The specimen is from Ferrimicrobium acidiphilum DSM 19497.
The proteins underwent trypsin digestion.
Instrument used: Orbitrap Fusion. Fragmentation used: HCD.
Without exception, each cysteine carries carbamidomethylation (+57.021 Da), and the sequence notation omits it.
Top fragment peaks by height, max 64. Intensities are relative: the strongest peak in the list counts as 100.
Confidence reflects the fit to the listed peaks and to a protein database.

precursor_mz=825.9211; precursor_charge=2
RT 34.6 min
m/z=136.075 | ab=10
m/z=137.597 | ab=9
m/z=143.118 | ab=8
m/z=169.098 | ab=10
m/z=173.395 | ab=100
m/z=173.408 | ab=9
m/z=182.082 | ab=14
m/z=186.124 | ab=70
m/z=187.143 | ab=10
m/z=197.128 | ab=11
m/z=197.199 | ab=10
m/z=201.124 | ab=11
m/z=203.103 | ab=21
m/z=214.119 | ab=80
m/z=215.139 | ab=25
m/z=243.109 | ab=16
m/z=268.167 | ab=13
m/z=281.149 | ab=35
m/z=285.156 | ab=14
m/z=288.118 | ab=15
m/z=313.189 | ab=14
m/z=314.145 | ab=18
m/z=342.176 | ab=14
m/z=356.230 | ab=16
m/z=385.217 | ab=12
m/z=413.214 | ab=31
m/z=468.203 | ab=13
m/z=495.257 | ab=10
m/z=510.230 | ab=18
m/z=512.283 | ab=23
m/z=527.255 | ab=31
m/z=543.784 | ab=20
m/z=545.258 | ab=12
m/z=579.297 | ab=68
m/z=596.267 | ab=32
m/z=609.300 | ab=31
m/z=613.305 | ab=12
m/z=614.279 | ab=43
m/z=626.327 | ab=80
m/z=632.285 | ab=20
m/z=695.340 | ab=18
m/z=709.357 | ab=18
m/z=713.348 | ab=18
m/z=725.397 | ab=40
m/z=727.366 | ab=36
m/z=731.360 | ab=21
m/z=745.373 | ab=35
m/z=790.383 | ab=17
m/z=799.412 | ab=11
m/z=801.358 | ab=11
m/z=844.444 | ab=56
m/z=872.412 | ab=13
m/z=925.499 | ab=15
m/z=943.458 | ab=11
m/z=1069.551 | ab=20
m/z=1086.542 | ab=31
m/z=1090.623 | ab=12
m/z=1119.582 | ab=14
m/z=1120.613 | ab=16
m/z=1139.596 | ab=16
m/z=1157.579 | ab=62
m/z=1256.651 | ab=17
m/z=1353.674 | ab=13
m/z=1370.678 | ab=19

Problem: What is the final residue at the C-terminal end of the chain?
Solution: Tyrosine [Y].

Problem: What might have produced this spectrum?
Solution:
1. ITADGSSIVGGQAVNVY (prob. 0.99)

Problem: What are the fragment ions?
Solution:
214.12  int VGG
1157.58  b13
844.44  b9
614.28  b7-H2O
727.37  b8-H2O
281.15  y2
745.37  b8
527.26  b6-H2O
413.21  int QAVN
1086.54  b12
215.14  b2
632.29  b7
1370.68  b15
314.15  int GGQA
790.38  y8-NH3
1256.65  b14
243.11  int GGQ
288.12  int TAD
342.18  int VGGQ
313.19  int VNV
285.16  int AVN
182.08  y1
268.17  b3-H2O
1353.67  b15-NH3
545.26  b6
197.13  b2-H2O
136.08  immonium Y
187.14  a2